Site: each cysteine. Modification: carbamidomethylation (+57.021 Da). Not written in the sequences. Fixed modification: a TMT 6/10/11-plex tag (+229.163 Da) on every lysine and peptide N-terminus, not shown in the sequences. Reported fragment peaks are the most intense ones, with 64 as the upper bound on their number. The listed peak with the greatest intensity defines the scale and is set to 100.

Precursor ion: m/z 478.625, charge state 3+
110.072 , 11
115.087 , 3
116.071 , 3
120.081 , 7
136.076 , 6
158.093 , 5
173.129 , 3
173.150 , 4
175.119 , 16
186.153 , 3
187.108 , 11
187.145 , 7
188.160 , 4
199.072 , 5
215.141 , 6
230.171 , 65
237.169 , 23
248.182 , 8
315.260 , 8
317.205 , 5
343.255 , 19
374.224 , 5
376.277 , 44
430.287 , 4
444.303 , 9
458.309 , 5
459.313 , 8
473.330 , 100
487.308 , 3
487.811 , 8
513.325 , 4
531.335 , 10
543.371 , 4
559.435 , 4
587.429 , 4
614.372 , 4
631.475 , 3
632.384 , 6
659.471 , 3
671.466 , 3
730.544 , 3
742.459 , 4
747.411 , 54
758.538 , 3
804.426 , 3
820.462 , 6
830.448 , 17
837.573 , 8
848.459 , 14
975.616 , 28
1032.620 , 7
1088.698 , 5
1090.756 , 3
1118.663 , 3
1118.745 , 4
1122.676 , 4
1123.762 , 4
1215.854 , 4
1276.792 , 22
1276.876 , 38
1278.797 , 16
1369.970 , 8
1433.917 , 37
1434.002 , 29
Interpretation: LTSTDTIPK
Conf.: confident
Alternative assignments: none close
PTMs: only the fixed ones | Chemical formula: C58[13C]8H114N12[15N]2O20 | Calculated mass: 1432.8543 Da | Explained intensity: 51% | Backbone bonds with an ion: 8 of 8 | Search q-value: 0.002 | Protein: Protein 4.1 (EPB41, P11171) | Residues: 489-497 | Protein's organism: Homo sapiens | Precursor neutral mass: 1432.853 Da | Order not shown by the fragments: none
Peak annotations: 473.330 y2+; 230.171 intact tag; 747.411 b5+; 376.277 y1+; 237.169 y2++; 343.255 b1+; 830.448 b6-H2O+; 848.459 b6+; 531.335 b3+; 444.303 b2+; 315.260 a1+; 187.145 internal TI-CO; 632.384 b4+; 820.462 a6+; 215.141 internal TI; 614.372 b4-H2O+; 513.325 b3-H2O+

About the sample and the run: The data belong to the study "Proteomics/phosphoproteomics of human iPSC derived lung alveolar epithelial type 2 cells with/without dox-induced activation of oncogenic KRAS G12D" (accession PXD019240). The material is from Homo sapiens. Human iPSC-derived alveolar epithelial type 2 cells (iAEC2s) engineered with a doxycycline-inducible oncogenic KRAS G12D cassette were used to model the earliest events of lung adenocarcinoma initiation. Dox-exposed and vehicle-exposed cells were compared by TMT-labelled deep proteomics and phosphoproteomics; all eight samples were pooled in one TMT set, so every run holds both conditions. Tryptic digestion, TMT 10-plex labelling of eight samples, pooling, basic reversed-phase HPLC into 12 fractions; each fraction analysed directly for proteome and after phosphopeptide enrichment; HCD on Q Exactive HF-X; MaxQuant/Andromeda peak lists. Enzyme used for proteolysis: trypsin. The mass spectrometer was Q Exactive HF-X. Peaks come from MaxQuant's processed lists, in which most multiply charged fragments are given as 1+.